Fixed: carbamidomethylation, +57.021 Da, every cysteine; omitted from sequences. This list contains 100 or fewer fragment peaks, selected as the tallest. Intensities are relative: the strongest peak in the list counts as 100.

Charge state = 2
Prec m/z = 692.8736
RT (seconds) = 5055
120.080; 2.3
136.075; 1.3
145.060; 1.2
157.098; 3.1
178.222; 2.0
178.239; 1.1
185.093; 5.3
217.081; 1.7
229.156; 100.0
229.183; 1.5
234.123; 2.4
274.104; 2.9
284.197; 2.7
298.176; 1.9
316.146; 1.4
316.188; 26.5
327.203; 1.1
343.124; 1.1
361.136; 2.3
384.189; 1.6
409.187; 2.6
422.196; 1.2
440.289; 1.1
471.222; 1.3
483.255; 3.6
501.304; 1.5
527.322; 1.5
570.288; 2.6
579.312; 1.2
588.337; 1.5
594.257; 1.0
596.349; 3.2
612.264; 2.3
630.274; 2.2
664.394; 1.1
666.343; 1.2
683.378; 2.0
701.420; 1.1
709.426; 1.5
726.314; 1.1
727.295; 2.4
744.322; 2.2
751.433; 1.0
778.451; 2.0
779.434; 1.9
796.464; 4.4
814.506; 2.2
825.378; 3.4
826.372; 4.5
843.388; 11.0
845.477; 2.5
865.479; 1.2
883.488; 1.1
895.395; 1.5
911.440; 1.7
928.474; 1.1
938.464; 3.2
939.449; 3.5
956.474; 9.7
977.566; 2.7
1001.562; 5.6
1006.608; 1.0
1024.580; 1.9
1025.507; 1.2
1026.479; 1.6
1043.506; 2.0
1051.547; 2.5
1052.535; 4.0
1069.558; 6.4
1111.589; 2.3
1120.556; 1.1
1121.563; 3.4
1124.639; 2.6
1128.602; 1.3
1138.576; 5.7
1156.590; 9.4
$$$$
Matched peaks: 229.156 [y2]; 316.188 [y3]; 145.060 [b2]; 274.104 [b3]; 361.136 [b4]; 630.274 [b7]; 744.322 [b8]; 843.388 [b9]; 956.474 [b10]; 1069.558 [b11]; 1156.590 [b12]; 298.176 [y3-H2O]; 343.124 [b4-H2O]; 612.264 [b7-H2O]; 726.314 [b8-H2O]; 727.295 [b8-NH3]; 825.378 [b9-H2O]; 938.464 [b10-H2O]; 939.449 [b10-NH3]; 1051.547 [b11-H2O]; 1052.535 [b11-NH3]; 1138.576 [b12-H2O]; 928.474 [a10]; 157.098 [int(SP-CO)]; 185.093 [int(SP)]; 217.081 [int(ES)]; 327.203 [int(NVL)]; 384.189 [int(PTAN)]; 440.289 [int(NVLL)]; 483.255 [int(PTANV)]
Call: SGESPTANVLLSPL
ID confidence: 99%
PTMs: none; Error: +5.8 ppm; Matched intensity: 71%; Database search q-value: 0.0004; From protein: Pigment epithelium-derived factor (SERPINF1, Q95121); Residues: 68-81; Protein's organism: Bos taurus; Termini: one end was not made by the enzyme; Order not fixed by the main ion series: S1-G2, P5-A7, P13-L14

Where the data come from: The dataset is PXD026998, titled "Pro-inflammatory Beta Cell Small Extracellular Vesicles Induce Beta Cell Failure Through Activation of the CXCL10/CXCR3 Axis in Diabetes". Taxon: Mus musculus. Sample conditions: strain: MIN6; material: small extracellular vesicles from beta cells. enzyme=trypsin. Instrument used: Orbitrap Fusion Lumos. Fragmentation used: HCD.